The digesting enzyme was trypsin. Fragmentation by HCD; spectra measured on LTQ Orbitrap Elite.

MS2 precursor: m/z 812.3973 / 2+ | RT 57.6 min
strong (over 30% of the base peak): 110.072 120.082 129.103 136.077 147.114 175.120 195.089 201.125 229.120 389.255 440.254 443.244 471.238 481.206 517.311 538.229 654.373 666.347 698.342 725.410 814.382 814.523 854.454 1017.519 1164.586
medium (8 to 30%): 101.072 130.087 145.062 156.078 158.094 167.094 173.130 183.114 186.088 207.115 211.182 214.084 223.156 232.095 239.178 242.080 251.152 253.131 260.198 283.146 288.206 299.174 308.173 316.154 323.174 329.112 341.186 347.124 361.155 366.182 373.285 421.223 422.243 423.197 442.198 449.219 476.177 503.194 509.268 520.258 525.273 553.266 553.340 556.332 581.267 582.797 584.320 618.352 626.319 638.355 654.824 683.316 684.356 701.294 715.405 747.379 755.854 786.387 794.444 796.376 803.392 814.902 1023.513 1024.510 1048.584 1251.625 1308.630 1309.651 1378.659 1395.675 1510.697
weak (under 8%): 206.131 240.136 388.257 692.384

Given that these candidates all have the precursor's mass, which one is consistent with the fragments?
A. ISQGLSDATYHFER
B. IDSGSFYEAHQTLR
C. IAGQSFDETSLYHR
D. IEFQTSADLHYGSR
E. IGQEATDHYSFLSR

Answer: B

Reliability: 0.99
Assignments: 101.072 immonium Q, 110.072 immonium H, 120.082 immonium F, 136.077 immonium Y, 145.062 int(SG), 158.094 y1-NH3, 175.120 y1, 201.125 a2, 214.084 int(SGS-H2O), 229.120 b2, 232.095 int(SGS), 288.206 y2, 316.154 b3, 347.124 int(DSGS), 389.255 y3, 442.198 b5-H2O, 509.268 y8^2+, 517.311 y4, 582.797 y9^2+, 626.319 y10^2+, 654.373 y5, 654.824 y11^2+, 698.342 y12^2+, 725.410 y6, 755.854 y13^2+, 803.392 p-H2O^2+, 854.454 y7, 1017.519 y8, 1164.586 y9, 1251.625 y10, 1308.630 y11, 1378.659 y12-NH3, 1395.675 y12, 1510.697 y13